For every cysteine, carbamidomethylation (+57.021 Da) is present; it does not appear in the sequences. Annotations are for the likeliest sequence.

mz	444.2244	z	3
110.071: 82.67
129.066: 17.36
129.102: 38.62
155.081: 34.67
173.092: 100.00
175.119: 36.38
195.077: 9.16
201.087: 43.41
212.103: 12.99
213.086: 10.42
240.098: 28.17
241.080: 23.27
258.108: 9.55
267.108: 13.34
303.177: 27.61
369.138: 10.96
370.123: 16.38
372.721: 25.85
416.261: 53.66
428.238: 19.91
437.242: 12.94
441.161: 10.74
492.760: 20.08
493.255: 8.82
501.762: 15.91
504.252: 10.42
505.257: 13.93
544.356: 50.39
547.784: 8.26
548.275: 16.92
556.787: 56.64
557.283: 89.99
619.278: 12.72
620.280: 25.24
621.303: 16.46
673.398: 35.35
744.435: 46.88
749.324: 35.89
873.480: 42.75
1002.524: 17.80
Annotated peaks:
y1	175.119
y2	303.177
y3	416.261
y4	544.356
y5	673.398
y6	744.435
y6 2+	372.721
y7	873.480
y7 2+	437.242
y8	1002.524
y8 2+	501.762
b2	201.087
y7-H2O 2+	428.238
y8-H2O 2+	492.760
y8-NH3 2+	493.255
y9-H2O 2+	556.787
y9-NH3 2+	557.283
y10-H2O 2+	621.303
b4-NH3	441.161
a2	173.092
internal-EQ-H2O	240.098
internal-EQ	258.108
Candidates, best first:
* AEQEEAEKLQR [almost certain]
Modified residues: none; Elemental formula: C54H91N17O22; Theoretical neutral mass: 1329.6525 Da; Cleavages seen: 9 of 10; Taxon: Mus musculus

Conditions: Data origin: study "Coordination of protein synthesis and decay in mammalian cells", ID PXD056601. The specimen is from Mus musculus. The sample was digested using trypsin. These are HCD spectra acquired on Orbitrap Exploris 480.